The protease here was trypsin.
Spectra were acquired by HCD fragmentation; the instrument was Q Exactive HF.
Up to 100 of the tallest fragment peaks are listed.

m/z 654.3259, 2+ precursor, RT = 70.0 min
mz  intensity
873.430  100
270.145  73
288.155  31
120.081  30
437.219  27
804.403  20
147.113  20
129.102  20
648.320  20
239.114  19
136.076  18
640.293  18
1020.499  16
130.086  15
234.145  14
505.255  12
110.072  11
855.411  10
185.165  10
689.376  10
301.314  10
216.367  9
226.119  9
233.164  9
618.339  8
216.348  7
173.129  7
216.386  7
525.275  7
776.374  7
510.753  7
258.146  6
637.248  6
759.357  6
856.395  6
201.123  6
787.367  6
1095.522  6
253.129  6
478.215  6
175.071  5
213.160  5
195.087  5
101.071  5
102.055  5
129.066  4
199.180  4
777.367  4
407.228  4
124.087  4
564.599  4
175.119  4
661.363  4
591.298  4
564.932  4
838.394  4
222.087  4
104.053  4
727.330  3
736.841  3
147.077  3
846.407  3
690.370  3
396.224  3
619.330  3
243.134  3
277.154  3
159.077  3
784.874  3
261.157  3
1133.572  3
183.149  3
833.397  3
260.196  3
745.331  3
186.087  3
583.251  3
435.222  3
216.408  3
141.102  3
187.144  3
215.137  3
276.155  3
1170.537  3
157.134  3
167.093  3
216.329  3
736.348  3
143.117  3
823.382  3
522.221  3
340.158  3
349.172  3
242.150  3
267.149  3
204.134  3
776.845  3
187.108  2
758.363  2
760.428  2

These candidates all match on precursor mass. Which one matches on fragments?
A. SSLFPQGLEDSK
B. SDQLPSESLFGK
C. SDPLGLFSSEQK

Final answer: A, SSLFPQGLEDSK. Matches (b and y ions) = 15 for A, 2 for B and 1 for C.

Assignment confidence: 99%
Peak assignments: {"873.430": "y_8", "270.145": "b_3-H2O", "288.155": "b_3", "120.081": "F immonium", "437.219": "y_8 2+", "147.113": "y_1", "129.102": "y_1-H2O", "648.320": "y_6", "640.293": "internal PQGLED", "1020.499": "y_9", "130.086": "y_1-NH3", "234.145": "y_2", "226.119": "internal PQ", "233.164": "internal LF-CO", "173.129": "internal SL-CO", "776.374": "y_7", "510.753": "y_9 2+", "759.357": "y_7-NH3", "201.123": "internal SL", "478.215": "y_4", "175.071": "b_2", "101.071": "Q immonium", "102.055": "E immonium", "407.228": "a_4", "591.298": "y_5", "147.077": "a_2", "396.224": "internal PQGL", "243.134": "internal LE", "261.157": "internal LF", "1133.572": "y_10", "186.087": "internal QG", "435.222": "b_4", "215.137": "internal LE-CO", "349.172": "y_3", "758.363": "y_7-H2O"}